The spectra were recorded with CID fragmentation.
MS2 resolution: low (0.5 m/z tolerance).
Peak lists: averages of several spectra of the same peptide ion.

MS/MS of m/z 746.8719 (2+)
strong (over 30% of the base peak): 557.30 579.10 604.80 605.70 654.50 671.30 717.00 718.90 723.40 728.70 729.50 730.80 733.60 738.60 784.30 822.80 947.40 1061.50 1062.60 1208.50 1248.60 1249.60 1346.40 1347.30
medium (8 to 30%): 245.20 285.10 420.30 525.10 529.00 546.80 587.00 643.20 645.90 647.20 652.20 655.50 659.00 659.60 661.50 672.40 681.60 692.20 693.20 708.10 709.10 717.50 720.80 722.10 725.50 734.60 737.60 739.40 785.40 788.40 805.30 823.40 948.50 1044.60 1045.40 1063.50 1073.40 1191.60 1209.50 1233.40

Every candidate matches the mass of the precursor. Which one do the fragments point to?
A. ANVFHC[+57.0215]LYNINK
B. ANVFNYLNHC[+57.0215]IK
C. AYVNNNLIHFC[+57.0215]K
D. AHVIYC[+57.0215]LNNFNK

B (ANVFNYLNHC[+57.0215]IK). Count the b and y ions that match: 7 for A, 15 for B, 2 for C and 2 for D.

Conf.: 0.99
Fragment assignments:
- y10^2, 654.50
- y7, 947.40
- y9^2, 604.80
- y8, 1061.50
- y5, 671.30
- y6, 784.30
- y9, 1208.50
- y8 M+1, 1062.60
- b11, 1346.40
- y4, 557.30
- b11 M+1, 1347.30
- y3, 420.30
- y9 M+1, 1209.50
- b9, 1073.40
- b7-NH3, 805.30
- y5 M+1, 672.40
- y6 M+1, 785.40
- y7 M+1, 948.50
- y9-NH3, 1191.60
- b6-NH3, 692.20
- b10, 1233.40
- b3, 285.10